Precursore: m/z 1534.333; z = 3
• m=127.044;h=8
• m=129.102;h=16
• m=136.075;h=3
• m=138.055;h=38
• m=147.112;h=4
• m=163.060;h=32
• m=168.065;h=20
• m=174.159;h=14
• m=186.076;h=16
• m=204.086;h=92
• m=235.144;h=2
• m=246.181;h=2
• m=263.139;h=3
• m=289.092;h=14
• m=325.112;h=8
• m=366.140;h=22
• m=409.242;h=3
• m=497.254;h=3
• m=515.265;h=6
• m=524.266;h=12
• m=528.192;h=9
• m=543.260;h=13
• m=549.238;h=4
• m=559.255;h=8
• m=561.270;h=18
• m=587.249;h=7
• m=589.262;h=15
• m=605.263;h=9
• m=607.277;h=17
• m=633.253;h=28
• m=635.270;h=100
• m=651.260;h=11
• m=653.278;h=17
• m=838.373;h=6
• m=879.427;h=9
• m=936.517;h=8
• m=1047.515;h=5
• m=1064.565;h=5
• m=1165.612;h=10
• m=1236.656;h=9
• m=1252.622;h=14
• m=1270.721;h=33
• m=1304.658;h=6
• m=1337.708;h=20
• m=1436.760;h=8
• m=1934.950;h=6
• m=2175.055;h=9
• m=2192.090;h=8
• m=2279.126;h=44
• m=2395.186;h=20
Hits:
#1 YVYNDTVTATQWLIDYVK with an N-glycan of about 2409 Da, composition not settled, 0.90
Interpreted peaks: 129.102 [y1-H2O], 136.075 [imm Y], 138.055 [ox HexNAc fragment], 147.112 [y1], 168.065 [ox HexNAc-2H2O], 186.076 [ox HexNAc-H2O], 204.086 [ox HexNAc], 235.144 [a2], 246.181 [y2], 263.139 [b2], 366.140 [ox HexHexNAc], 409.242 [y3], 524.266 [y4], 528.192 [ox Hex2HexNAc], 838.373 [b7-NH3], 936.517 [y7], 1064.565 [y8], 1165.612 [y9], 1236.656 [y10], 1337.708 [y11], 1436.760 [y12], 2192.090 [Y0], 2395.186 [Y1]

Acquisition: Enzyme used for proteolysis: trypsin.